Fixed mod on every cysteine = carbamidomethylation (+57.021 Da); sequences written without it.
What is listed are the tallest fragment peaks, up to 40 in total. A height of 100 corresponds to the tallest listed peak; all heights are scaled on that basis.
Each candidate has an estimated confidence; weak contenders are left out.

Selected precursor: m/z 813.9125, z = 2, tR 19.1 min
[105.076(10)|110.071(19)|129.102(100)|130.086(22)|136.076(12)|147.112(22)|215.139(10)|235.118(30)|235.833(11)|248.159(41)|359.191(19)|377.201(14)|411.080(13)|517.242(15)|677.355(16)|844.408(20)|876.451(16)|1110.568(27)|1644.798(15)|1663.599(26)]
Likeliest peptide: [Gln->pyro-Glu]-QYKNPHTGEVIETK
Conf.: 90%
PTMs: cyclisation to pyroglutamate on the N-terminus
Chemical formula: C72H111N19O24
Mass error: +3.4 ppm
Share of listed intensity explained: 74%
Cleavages seen: 5 of 13
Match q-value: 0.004
Precursor neutral mass: 1625.810 Da
Stretches of unproven order: Q1-N4, P5-H6, T7-I11
Fragment annotation:
  110.071 immonium H
  129.102 y1-H2O
  130.086 y1-NH3
  136.076 immonium Y
  147.112 y1
  235.118 int(PH)
  248.159 y2
  359.191 y3-H2O
  377.201 y3
  517.242 b4
  876.451 y8
  1110.568 y10

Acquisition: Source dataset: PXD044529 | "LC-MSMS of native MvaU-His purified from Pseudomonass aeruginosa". Biological source: Pseudomonas aeruginosa PAO1. MvaU-His purified by Ni-NTA, in-gel trypsin digestion after reduction and alkylation, peptides resuspended in 2% acetonitrile/0.1% formic acid, LC-MS/MS on Q Exactive. Recorded for this sample: strain: MPAO1 mvaU-His; material: purified MvaU-His protein (gel band). Protein digestion was performed with trypsin. Acquisition was done on Q Exactive.